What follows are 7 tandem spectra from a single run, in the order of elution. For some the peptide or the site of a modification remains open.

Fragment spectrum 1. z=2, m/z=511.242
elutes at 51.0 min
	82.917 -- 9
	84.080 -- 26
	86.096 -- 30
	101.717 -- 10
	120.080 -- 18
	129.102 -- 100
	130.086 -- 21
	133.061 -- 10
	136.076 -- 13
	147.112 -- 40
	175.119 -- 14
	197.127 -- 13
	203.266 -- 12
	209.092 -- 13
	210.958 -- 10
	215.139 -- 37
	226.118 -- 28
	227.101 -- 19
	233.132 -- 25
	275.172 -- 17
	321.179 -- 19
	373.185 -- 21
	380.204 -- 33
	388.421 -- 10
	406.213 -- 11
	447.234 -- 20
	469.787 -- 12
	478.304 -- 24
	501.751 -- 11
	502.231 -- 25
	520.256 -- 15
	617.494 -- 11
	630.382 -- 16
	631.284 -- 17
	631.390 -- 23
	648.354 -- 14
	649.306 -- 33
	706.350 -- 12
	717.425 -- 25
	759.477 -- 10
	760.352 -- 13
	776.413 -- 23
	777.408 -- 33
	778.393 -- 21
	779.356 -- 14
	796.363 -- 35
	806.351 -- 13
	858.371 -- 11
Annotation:
mz,ion
147.112,y1
275.172,y3
406.213,y4
520.256,y5
649.306,y6
796.363,y7
226.118,b2
373.185,b3
502.231,b4
129.102,y1-H2O
130.086,y1-NH3
631.284,y6-H2O
209.092,b2-NH3
84.080,imm K-NH3
120.080,imm F
Putative peptide: D[Dehydrated]KFENMGAK (0.90)
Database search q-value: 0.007

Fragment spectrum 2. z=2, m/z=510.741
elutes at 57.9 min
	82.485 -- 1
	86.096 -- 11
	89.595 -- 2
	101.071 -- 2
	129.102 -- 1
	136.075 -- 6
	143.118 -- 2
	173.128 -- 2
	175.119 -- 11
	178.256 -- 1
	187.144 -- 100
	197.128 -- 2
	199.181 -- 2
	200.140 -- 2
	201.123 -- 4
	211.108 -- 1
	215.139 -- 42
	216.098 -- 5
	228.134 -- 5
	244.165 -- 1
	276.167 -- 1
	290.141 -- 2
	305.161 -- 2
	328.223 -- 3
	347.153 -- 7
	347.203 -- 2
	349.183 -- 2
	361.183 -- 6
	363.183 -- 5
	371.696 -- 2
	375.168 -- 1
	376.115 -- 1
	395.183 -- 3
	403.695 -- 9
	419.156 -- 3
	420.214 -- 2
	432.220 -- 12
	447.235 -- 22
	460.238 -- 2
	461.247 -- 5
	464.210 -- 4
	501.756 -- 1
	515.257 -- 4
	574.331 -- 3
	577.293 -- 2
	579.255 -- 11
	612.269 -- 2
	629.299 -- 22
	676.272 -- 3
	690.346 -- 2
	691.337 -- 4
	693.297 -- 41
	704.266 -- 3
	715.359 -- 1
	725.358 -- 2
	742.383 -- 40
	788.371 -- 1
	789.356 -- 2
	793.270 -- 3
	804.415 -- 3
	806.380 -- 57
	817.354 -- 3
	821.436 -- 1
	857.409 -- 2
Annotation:
mz,ion
175.119,y1
276.167,y2
347.203,y3
461.247,y4
574.331,y5
742.383,y7
371.696,y7++
857.409,y8
376.115,b3
725.358,y7-NH3
363.183,y7-NH3++
86.096,imm L/I
136.075,imm Y
Putative peptide: YDD[Dehydrated]ALNATR (0.90)
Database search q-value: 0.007

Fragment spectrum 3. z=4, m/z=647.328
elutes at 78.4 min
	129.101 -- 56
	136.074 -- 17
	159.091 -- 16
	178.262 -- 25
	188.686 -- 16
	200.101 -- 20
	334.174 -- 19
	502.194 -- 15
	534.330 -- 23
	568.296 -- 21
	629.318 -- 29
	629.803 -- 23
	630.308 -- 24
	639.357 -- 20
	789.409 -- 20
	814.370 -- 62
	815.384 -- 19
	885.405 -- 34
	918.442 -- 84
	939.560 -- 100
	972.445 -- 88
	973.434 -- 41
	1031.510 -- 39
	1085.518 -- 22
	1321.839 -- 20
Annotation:
mz,ion
814.370,y8
885.405,y9
972.445,y10
1085.518,y11
629.318,y13++
789.409,b7
918.442,b8
1031.510,b9
129.101,y1-H2O
Putative peptide: KEITTSEEIAQVATISAN[Deamidated]GDSHVGK (0.75)

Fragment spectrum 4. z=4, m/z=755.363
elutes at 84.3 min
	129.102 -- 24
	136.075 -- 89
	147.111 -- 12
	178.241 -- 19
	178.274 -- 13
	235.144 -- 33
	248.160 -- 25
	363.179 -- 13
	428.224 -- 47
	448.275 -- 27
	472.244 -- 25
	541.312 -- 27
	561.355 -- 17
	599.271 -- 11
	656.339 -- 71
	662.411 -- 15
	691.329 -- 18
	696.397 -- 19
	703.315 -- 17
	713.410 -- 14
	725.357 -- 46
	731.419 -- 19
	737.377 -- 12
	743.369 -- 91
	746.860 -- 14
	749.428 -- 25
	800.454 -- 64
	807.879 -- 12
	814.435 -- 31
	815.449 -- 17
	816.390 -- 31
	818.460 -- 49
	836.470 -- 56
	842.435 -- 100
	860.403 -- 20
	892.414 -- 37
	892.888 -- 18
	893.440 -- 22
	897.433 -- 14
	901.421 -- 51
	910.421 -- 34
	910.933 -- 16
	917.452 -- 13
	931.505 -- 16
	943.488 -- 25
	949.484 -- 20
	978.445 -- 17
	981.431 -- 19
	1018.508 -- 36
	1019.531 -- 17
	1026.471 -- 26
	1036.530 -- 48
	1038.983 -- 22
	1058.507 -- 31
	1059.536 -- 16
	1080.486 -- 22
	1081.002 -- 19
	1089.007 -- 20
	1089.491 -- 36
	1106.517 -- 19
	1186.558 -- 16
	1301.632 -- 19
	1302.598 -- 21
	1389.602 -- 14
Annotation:
mz,ion
147.111,y1
248.160,y2
448.275,y4
561.355,y5
662.411,y6
749.428,y7
836.470,y8
1036.530,y10
1089.007,y20++
897.433,y25+++
428.224,b4
541.312,b5
656.339,b6
743.369,b7
842.435,b8
943.488,b9
472.244,b9++
1058.507,b10
1186.558,b11
816.390,b15++
910.421,b17++
1026.471,b19++
129.102,y1-H2O
731.419,y7-H2O
818.460,y8-H2O
949.484,y9-H2O
1018.508,y10-H2O
1080.486,y20-NH3++
725.357,b7-H2O
363.179,b7-H2O++
807.879,b15-NH3++
901.421,b17-H2O++
814.435,a8
136.075,imm Y
Putative peptide: RDGVLDSVTDQDSKDSTYS[Dehydrated]MSSTLSLTK (0.30); RDGVLDSVTDQDSKDSTYSMSS[Dehydrated]TLSLTK (0.30); RDGVLDSVTDQDSKDSTYSMS[Dehydrated]STLSLTK (0.25)

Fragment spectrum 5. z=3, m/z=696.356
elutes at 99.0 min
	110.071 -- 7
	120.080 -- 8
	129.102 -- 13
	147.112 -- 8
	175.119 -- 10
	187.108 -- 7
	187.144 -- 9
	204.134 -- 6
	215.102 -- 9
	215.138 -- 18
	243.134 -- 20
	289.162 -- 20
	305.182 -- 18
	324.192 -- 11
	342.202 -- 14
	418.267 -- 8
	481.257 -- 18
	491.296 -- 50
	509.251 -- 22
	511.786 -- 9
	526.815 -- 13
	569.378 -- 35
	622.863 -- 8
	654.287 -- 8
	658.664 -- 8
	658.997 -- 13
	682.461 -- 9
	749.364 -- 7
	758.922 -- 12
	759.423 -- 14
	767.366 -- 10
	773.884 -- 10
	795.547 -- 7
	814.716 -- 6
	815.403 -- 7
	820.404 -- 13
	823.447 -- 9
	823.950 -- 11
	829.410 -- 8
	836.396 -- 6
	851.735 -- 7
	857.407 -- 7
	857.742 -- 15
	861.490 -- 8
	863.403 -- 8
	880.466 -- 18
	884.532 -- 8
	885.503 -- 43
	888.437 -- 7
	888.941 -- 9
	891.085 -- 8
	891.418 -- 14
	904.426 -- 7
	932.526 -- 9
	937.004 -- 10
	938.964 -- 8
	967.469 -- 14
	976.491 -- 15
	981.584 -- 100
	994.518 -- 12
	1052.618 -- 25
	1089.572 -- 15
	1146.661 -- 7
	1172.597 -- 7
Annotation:
mz,ion
175.119,y1
289.162,y2
654.287,y5
767.366,y6
904.426,y7
773.884,y13++
888.437,y15++
938.964,y16++
658.664,y17+++
110.071,imm H
120.080,imm F
658.997,y17+++ 13C
888.941,y15++ 13C
Putative peptide: IPTTQGPDIFLHLYSN[Deamidated]NR (0.85)
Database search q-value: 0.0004

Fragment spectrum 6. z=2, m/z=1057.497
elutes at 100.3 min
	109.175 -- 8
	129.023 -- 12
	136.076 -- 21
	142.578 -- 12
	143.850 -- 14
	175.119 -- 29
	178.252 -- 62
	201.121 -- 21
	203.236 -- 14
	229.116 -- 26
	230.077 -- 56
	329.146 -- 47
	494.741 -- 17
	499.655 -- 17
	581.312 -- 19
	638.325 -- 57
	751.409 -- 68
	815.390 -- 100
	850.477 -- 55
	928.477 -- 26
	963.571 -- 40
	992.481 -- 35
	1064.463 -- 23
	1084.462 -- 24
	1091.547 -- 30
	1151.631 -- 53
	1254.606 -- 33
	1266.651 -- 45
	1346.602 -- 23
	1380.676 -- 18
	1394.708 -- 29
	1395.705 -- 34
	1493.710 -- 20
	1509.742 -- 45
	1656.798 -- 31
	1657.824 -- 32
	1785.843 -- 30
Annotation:
mz,ion
175.119,y1
581.312,y5
638.325,y6
751.409,y7
850.477,y8
963.571,y9
1151.631,y11
1266.651,y12
1395.705,y13
1509.742,y14
1656.798,y15
1785.843,y16
230.077,b2
329.146,b3
201.121,int(VE-CO)
229.116,int(VE)
136.076,imm Y
Putative peptide: NDVEFNEN[Deamidated]GMLVLGSGVYR (0.99)
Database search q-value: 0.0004

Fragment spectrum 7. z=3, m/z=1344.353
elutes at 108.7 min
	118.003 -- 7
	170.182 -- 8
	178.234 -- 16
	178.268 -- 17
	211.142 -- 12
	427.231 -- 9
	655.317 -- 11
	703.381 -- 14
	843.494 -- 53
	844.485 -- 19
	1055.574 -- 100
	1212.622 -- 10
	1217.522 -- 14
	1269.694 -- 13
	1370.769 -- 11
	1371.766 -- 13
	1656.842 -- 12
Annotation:
mz,ion
843.494,y8
1055.574,y10
1269.694,y12
1370.769,y13
703.381,b7
211.142,int(PI)
1371.766,y13 13C
Putative peptide: IFSAANVPIEWESC[+71.0371]DVSPIFVN[+0.9840]GLTTIPDPAVQSITK (0.50); IFSAANVPIEWESC[+71.0371]DVSPIFVNGLTTIPDPAVQSITK via the M+1 peak (0.05)

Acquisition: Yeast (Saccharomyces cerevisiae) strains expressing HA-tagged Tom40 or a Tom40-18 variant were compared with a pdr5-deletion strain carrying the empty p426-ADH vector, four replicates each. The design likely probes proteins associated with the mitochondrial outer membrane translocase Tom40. The sample: organism: Saccharomyces cerevisiae. The peptides come from proteins digested with trypsin. Precursor fragmentation: HCD.